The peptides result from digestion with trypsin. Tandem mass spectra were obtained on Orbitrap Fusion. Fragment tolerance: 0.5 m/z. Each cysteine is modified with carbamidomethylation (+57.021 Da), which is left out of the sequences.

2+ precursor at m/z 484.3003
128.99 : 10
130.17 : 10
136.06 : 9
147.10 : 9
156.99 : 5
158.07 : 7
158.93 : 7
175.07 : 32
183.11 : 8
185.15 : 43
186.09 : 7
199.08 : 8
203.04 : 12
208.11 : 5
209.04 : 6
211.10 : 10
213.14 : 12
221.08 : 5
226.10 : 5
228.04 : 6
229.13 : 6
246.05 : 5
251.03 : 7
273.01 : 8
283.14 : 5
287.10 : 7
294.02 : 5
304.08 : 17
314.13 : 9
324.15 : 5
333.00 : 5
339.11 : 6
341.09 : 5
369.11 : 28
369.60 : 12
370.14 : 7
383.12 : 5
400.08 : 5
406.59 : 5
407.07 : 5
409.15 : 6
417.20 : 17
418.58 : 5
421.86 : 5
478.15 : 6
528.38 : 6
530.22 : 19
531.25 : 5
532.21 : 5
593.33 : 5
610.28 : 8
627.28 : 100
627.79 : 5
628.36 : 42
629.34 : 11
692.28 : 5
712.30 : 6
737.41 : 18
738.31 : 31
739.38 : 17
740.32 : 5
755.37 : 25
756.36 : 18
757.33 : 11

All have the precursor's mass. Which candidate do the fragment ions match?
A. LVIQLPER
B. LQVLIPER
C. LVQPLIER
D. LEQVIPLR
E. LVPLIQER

C, which is LVQPLIER. Match counts for b and y ions: 4 for A, 5 for B, 9 for C, 1 for D and 5 for E.

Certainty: confident, 99%
Fragment assignments: 158.07 [y1-NH3], 175.07 [y1], 185.15 [a2], 213.14 [b2], 287.10 [y2-NH3], 304.08 [y2], 314.13 [y5++], 324.15 [b3-NH3], 341.09 [b3], 369.11 [y6-H2O++], 417.20 [y3], 530.22 [y4], 531.25 [y4 isotope], 610.28 [y5-NH3], 627.28 [y5], 737.41 [y6-H2O], 738.31 [y6-NH3], 739.38 [y6-NH3 isotope], 755.37 [y6]